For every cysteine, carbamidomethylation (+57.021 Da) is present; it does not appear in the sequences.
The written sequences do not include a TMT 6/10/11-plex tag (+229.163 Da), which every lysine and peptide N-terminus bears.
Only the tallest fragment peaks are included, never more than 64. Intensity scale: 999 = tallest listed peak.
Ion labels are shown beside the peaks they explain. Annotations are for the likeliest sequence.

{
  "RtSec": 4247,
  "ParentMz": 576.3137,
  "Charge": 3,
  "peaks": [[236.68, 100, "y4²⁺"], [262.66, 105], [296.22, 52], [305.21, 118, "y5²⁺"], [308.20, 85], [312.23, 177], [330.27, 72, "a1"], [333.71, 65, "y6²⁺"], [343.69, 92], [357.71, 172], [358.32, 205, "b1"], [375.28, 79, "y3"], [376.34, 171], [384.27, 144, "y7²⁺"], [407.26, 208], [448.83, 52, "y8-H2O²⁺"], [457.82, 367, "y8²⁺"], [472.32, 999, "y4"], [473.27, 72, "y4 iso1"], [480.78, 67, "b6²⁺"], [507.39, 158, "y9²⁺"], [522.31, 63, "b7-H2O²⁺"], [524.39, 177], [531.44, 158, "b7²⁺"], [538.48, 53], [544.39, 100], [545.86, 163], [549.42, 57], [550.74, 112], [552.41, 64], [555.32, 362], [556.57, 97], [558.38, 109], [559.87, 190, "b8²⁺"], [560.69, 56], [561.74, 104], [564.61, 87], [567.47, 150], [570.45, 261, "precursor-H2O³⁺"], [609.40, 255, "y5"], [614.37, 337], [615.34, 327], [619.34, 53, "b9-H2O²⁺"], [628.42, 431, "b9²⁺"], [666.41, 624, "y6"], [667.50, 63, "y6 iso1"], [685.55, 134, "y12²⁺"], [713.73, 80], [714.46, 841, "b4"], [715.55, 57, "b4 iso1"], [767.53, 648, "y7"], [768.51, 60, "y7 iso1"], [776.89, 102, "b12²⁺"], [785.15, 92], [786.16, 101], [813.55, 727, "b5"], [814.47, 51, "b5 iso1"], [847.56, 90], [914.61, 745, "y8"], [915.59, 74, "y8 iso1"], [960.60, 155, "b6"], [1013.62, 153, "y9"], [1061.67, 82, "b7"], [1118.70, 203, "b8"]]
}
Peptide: QPCVVFTGHPSLR
Estimated probability: 0.99
Elemental formula: C74[13C]4H124N21[15N]O20S; Error: +0.3 ppm; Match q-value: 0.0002; From protein: Integrator complex subunit 9 (INTS9, Q9NV88); Protein positions: 389-401; Taxon: Homo sapiens; Precursor neutral mass: 1725.919 Da; Order taken from the database: P2-V4, S11-L12

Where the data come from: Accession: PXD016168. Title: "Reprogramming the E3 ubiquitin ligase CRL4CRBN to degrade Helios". Sample origin: Homo sapiens. Digestion was done with trypsin. These are CID spectra acquired on Orbitrap Fusion Lumos. Fragment m/z values are accurate only to about 0.5.